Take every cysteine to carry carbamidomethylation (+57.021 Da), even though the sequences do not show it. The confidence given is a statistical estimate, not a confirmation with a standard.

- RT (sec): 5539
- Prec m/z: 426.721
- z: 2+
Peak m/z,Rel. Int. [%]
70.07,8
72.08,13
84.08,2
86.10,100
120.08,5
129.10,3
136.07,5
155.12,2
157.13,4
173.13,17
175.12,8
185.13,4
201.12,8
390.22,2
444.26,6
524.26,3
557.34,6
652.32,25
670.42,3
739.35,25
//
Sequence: LSGAYWR
Conf.: confident, 98%
Bond coverage: 4 of 6; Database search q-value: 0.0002; Protein: Threonine--tRNA ligase (thrS, Q88K27); Location: 200-206; Organism: Pseudomonas putida; Order not fixed by the main ion series: G3-A4, Y5-W6
What each peak is:
| m/z | ion |
|---|---|
| 86.10 | Imm-L/I |
| 136.07 | Imm-Y |
| 173.13 | a2 |
| 175.12 | y1 |
| 201.12 | b2 |
| 524.26 | y3 |
| 652.32 | y5 |
| 739.35 | y6 |

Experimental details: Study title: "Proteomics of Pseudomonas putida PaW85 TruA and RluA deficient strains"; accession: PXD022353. This one is from Pseudomonas putida KT2440. The sample: strain: PaW85 (KT2440 isogenic); material: whole cells; genotype: rluA deletion; medium: M9 glucose + casamino acids; time: mid-log phase. Proteins were proteolysed with trypsin. Analysis was carried out on LTQ Orbitrap XL.